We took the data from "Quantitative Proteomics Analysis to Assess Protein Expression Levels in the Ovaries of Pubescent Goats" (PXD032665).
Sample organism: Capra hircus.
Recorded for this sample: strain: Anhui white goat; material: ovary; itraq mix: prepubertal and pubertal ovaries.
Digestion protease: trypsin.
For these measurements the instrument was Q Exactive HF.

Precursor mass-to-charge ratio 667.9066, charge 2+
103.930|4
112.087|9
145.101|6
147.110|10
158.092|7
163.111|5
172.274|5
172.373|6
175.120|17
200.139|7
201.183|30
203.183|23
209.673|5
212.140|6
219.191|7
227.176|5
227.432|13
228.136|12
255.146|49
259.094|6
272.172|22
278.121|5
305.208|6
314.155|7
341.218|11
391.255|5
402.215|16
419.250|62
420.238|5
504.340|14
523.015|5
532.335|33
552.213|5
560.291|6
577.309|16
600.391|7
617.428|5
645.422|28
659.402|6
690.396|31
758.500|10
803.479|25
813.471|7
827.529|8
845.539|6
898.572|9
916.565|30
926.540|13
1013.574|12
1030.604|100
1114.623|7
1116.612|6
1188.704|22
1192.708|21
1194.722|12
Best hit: (+304.21)-NLILSAFPR - high, 99%
Bond coverage: 8 of 8; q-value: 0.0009; Precursor neutral mass: 1333.799 Da
Fragment assignments: y1 at 175.120 | y2 at 272.172 | y5 at 577.309 | y6 at 690.396 | y7 at 803.479 | b1 at 419.250 | b2 at 532.335 | b3 at 645.422 | b4 at 758.500 | b5 at 845.539 | b6 at 916.565 | y1-NH3 at 158.092 | y2-NH3 at 255.146 | y3-NH3 at 402.215 | y5-NH3 at 560.291 | b5-H2O at 827.529 | b6-H2O at 898.572 | a1 at 391.255 | a2 at 504.340 | a3 at 617.428 | p-NH3²⁺ at 659.402 | internal LI at 227.176 | immonium R-NH3 at 112.087